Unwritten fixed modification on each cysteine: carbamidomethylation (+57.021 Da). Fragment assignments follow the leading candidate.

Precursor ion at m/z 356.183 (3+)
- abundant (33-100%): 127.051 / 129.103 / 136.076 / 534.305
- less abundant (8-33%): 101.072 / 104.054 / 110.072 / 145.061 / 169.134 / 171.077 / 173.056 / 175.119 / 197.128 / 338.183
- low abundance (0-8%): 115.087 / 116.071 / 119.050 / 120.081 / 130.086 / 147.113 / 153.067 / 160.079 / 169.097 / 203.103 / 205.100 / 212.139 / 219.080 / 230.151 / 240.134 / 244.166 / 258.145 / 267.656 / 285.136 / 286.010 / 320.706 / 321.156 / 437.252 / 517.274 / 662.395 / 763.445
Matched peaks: 104.054 = imm. M, 136.076 = imm. Y, 145.061 = a2, 169.134 = internal PV-CO, 173.056 = b2, 175.119 = y1, 197.128 = internal PV, 212.139 = internal TK-H2O, 230.151 = internal TK, 267.656 = y4++, 321.156 = y2-NH3, 338.183 = y2, 437.252 = y3, 517.274 = y4-NH3, 534.305 = y4, 662.395 = y5, 763.445 = y6
Sequence: GDMTKPVYR
Conf.: 99%
Mods: none | Molecular formula: C46H75N13O14S | Monoisotopic mass: 1065.5277 Da | Matched intensity: 48% | Cleavages seen: 7 of 8 | Protein match: Large ribosomal subunit protein mL38 (mrpl35, Q7RXV8) | Location: 189-197 | Residues whose order the peaks leave open: G1-D2

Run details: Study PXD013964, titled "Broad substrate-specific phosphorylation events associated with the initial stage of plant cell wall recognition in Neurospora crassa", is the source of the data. Taxon: Neurospora crassa. Conditions of this sample: strain: FGSC 2489; genotype: wild type; medium: Vogel's salts, pre-grown on 2% sucrose; treatment: cellobiose; dose: 0.5%; time: 2 minute. Proteins were proteolysed with trypsin. What were the spectra measured on? Q Exactive.